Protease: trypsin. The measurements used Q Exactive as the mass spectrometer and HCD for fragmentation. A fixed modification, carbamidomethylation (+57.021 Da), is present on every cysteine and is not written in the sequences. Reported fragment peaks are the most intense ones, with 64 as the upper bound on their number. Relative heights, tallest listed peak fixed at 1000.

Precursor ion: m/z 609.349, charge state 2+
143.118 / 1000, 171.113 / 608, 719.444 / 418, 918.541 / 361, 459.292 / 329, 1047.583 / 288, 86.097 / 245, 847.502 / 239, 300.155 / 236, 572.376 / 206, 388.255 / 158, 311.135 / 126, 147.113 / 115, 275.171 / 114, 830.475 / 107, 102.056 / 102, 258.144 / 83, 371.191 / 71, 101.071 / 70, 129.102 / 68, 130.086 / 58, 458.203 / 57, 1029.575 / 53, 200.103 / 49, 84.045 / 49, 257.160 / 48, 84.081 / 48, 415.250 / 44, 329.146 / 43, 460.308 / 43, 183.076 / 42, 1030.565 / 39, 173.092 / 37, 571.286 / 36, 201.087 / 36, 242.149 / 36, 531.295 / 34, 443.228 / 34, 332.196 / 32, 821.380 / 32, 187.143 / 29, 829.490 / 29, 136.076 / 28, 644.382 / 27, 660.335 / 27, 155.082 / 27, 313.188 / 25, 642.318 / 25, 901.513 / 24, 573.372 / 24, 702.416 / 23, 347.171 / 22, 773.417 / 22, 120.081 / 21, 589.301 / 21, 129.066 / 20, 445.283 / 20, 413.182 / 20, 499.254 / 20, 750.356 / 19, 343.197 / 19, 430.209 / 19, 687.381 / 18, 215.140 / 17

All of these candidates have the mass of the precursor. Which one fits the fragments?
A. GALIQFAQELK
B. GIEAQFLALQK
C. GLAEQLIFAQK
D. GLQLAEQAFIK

B: GIEAQFLALQK.

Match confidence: near certain
Marked peaks: imm. E-H2O (84.045); imm. K-NH3 (84.081); imm. L/I (86.097); imm. Q (101.071); imm. E (102.056); imm. F (120.081); y1-H2O+ (129.102); y1-NH3+ (130.086); a2+ (143.118); y1+ (147.113); b2+ (171.113); internal EA-CO (173.092); internal EA-H2O (183.076); internal AQ (200.103); internal EA (201.087); internal LQ (242.149); y2-H2O+ (257.160); y2-NH3+ (258.144); y2+ (275.171); b3+ (300.155); internal EAQ-H2O (311.135); internal ALQ (313.188); internal EAQ (329.146); internal FLA (332.196); a4+ (343.197); internal AQF (347.171); b4+ (371.191); y3+ (388.255); internal FLAL (445.283); y4+ (459.292); b5+ (499.254); y5+ (572.376); y6-NH3+ (702.416); y6+ (719.444); y7-NH3+ (830.475); y7+ (847.502); y8-NH3+ (901.513); y8+ (918.541); y9-H2O+ (1029.575); y9-NH3+ (1030.565); y9+ (1047.583)